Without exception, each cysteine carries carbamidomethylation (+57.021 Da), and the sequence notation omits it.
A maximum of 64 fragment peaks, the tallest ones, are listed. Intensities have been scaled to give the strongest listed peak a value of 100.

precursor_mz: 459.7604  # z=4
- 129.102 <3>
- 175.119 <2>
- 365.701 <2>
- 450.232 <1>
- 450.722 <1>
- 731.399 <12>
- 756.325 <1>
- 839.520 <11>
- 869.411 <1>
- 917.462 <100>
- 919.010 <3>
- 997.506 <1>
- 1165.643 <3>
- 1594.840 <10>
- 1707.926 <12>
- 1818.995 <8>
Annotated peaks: 175.119 y1, 839.520 y7, 997.506 b9, 1165.643 y10, 1594.840 y14, 1707.926 y15
Putative IDs:
1. KLTGRDPNDVRPIQAR | 90%
Modified residues: none | Calculated mass: 1835.0126 Da | Error: -0.0 ppm | Matched intensity: 23% | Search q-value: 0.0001 | Protein match: Pinin (PNN, Q9H307) | Precursor neutral mass: 1835.012 Da | Order not fixed by the main ion series: T3-D6, P7-D9, V10-A15

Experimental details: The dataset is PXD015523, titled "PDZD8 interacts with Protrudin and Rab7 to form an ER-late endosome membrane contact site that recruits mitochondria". Sample source (organism): Homo sapiens. Recorded for this sample: strain: HCT116; material: cells; treatment: DSP crosslinking; extract: immunoprecipitation, on-bead tryptic digest. Protein digestion was performed with trypsin. MS/MS acquired on Q Exactive Plus. Where isotope peaks gave a fragment's charge, it was converted to its singly charged m/z.